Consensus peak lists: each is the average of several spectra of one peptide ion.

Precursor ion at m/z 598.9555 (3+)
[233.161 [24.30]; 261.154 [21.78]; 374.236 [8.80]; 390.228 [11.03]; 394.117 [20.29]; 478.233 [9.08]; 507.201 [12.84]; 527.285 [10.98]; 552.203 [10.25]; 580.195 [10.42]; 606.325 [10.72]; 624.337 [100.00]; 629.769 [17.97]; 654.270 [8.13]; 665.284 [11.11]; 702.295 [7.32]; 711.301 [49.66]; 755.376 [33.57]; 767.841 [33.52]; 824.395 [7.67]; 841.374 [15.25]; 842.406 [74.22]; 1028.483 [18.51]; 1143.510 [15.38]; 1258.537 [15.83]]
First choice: IFIYDDWSMPHTAAK
Reliability: almost certain
Chemical formula: C84H119N19O23S
Explained intensity: 95%
Protein match: Auxin-binding protein 4 (ABP4, P33488)
Location: 171-185
Species: Zea mays
Residues whose order the peaks leave open: T12-K15
Matched peaks: 390.228 y4 | 527.285 y5 | 624.337 y6 | 755.376 y7 | 842.406 y8 | 1028.483 y9 | 1143.510 y10 | 1258.537 y11 | 629.769 y11^2 | 711.301 y12^2 | 767.841 y13^2 | 841.374 y14^2 | 261.154 b2 | 374.236 b3 | 606.325 y6-H2O | 824.395 y8-H2O | 702.295 y12-H2O^2 | 233.161 a2 | 394.117 internal-YDD | 478.233 internal-PHTAA | 507.201 internal-IYDD | 580.195 internal-YDDW

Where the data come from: Species: Zea mays. The technique used to fragment the peptides was CID.